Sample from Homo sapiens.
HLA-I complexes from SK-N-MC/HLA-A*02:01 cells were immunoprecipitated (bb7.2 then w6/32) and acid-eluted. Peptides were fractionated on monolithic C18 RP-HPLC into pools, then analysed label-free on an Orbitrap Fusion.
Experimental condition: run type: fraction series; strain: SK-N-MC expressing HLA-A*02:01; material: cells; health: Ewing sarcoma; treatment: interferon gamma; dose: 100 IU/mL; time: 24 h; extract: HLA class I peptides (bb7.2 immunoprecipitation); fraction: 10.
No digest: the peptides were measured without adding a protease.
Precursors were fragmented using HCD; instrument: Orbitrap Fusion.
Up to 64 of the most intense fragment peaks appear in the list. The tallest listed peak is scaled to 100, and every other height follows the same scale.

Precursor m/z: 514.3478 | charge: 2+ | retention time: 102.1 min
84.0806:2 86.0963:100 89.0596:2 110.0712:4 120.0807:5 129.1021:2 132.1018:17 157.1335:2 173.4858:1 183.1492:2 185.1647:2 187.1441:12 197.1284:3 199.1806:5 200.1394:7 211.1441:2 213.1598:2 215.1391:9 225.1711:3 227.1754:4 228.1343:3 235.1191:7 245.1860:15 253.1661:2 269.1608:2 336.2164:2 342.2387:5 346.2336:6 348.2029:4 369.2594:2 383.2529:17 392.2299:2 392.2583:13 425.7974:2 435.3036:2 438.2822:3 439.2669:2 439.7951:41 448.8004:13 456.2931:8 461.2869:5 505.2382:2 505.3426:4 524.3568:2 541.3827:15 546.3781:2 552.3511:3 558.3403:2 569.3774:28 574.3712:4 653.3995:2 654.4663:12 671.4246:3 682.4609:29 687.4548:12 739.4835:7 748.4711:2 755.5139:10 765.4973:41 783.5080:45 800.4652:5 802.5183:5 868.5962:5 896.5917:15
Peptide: RLVSLITLL, high
Modifications: none; Theoretical neutral mass: 1026.6801 Da; Precursor mass error: +0.9 ppm; Bonds covered: 6 of 8; Protein: Sorting nexin-14 (SNX14, Q9Y5W7); Neutral mass: 1026.681 Da; Residues the ladder does not order: R1-V3
Assignments: imm L/I (86.0963), b7 (783.5080), b8-18(2+) (439.7951), b7-18 (765.4973), b6 (682.4609), b5 (569.3774), y1 (132.1018), b7-18(2+) (383.2529), y2 (245.1860), b8 (896.5917), a5 (541.3827), b8(2+) (448.8004), b7(2+) (392.2583), a6 (654.4663), internal IT-28 (187.1441), a7 (755.5139), internal IT (215.1391), b4 (456.2931), y3 (346.2336), a8 (868.5962), prec-18(2+) (505.3426), b4-18 (438.2822), internal IT-18 (197.1284), b5-17 (552.3511), b3 (369.2594), internal LV (213.1598), b2-17 (253.1661), internal LV-28 (185.1647), b4-17 (439.2669)
Probably co-isolated: LLPHILPLL [z=2] - b2 (227.1754), y3 (342.2387), b4 (461.2869), b5 (574.3712), b6 (687.4548), y7 (802.5183)